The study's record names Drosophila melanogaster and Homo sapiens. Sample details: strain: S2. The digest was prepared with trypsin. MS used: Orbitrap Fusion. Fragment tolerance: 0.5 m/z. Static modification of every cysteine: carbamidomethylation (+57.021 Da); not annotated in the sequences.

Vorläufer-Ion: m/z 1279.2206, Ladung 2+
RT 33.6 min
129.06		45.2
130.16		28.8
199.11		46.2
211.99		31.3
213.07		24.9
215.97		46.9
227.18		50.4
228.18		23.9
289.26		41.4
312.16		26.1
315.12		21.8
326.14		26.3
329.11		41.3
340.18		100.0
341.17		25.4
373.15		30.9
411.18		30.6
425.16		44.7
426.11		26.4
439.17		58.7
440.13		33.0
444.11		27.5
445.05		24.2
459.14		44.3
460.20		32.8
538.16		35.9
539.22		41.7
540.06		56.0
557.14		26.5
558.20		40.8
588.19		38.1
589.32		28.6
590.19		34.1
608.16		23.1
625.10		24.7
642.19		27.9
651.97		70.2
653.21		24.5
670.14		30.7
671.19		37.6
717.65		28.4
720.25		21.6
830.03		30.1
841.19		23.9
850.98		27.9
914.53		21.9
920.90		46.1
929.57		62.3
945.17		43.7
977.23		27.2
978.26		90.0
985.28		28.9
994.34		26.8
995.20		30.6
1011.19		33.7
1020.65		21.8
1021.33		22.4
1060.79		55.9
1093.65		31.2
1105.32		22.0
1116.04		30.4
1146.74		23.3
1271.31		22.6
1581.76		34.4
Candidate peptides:
1. LLLVVSSQHPNIYYQTISQLLK | probable, 90%
Modifications: none
Chemical formula: C119H193N29O33
Error: -1.9 ppm
Share of listed intensity explained: 24%
Source protein: Integrator complex subunit 5 (omd, Q9VFS6)
Position in protein: 405-426
Organism: Drosophila melanogaster
Precursor neutral mass: 2556.427 Da
Stretches of unproven order: S7-H9, P10-Y13, Y14-I17, S18-Q19, L20-K22
Assignments: 129.06 is y(1)-18; 199.11 is a(2); 227.18 is b(2); 312.16 is a(3); 340.18 is b(3); 373.15 is y(3); 439.17 is b(4); 538.16 is b(5); 588.19 is y(5); 625.10 is b(6); 914.53 is y(15)-18^2+; 977.23 is b(9); 1093.65 is y(9)